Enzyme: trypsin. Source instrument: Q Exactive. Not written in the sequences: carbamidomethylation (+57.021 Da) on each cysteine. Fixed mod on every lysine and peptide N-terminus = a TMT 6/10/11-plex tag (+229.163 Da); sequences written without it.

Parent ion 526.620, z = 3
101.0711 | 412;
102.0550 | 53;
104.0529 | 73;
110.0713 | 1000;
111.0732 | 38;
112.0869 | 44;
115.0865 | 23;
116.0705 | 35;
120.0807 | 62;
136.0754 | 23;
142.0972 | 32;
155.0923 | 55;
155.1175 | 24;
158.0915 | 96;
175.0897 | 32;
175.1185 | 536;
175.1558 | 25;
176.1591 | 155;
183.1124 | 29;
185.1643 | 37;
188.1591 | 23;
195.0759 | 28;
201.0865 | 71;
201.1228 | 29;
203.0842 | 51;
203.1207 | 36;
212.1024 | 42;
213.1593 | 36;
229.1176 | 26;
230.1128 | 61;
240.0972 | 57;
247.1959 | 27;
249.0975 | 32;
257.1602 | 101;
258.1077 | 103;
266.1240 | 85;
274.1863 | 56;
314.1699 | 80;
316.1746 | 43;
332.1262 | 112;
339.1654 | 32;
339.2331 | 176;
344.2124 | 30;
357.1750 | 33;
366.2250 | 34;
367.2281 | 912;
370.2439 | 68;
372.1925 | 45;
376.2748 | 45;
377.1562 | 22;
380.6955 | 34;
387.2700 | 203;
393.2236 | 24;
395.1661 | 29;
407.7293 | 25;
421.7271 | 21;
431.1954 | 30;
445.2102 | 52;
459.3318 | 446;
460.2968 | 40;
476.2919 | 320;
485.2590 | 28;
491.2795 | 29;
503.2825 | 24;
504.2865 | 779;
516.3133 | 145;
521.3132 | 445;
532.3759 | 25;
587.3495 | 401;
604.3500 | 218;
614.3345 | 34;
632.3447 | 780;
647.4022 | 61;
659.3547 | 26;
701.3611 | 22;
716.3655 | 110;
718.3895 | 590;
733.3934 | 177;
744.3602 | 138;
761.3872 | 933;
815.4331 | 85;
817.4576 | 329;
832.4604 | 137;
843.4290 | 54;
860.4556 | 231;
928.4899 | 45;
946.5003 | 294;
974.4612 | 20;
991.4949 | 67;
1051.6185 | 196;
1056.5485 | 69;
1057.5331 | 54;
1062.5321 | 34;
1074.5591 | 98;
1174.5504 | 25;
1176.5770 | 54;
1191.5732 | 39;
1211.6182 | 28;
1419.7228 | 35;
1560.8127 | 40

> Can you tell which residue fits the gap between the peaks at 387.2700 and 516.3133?
The separation is 129.0433, consistent with glutamate (E) at residue mass 129.0426.

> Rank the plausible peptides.
- HHQEVMAELVR (very high, 99%)

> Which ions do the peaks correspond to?
101.0711: imm. Q, 102.0550: imm. E, 104.0529: imm. M, 110.0713: imm. H, 111.0732: imm. H M+1, 112.0869: imm. R-NH3, 158.0915: y1-NH3, 175.0897: MA-CO internal, 175.1185: y1, 185.1643: LV-CO internal, 201.0865: AE internal, 201.1228: EV-CO internal, 203.0842: MA internal, 213.1593: LV internal, 229.1176: EV internal, 230.1128: QE-CO internal, 240.0972: QE-H2O internal, 257.1602: y2-NH3, 258.1077: QE internal, 266.1240: HQ internal, 274.1863: y2, 314.1699: AEL internal, 332.1262: MAE internal, 339.1654: QEV-H2O internal, 339.2331: a1, 357.1750: QEV internal, 367.2281: b1, 370.2439: y3-NH3, 372.1925: b4-H2O²⁺, 377.1562: HQE-H2O internal, 387.2700: y3, 395.1661: HQE internal, 421.7271: b5-H2O²⁺, 431.1954: EVMA internal, 445.2102: MAEL internal, 476.2919: a2, 504.2865: b2, 516.3133: y4, 587.3495: y5, 604.3500: a3, 614.3345: b3-H2O, 632.3447: b3, 701.3611: y6-NH3, 718.3895: y6, 733.3934: a4, 744.3602: b4-NH3, 761.3872: b4, 817.4576: y7, 832.4604: a5, 843.4290: b5-NH3, 860.4556: b5, 928.4899: y8-H2O, 946.5003: y8, 974.4612: b6-NH3, 991.4949: b6, 1056.5485: y9-H2O, 1057.5331: y9-NH3, 1062.5321: b7, 1074.5591: y9, 1174.5504: b8-NH3, 1191.5732: b8, 1211.6182: y10

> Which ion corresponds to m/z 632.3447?
The identity of the m/z 632.3447 peak is b3: the first 3 residues (HHQ), charge 1+.

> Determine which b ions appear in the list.
b1, b2, b3, b4, b5, b6, b7 and b8.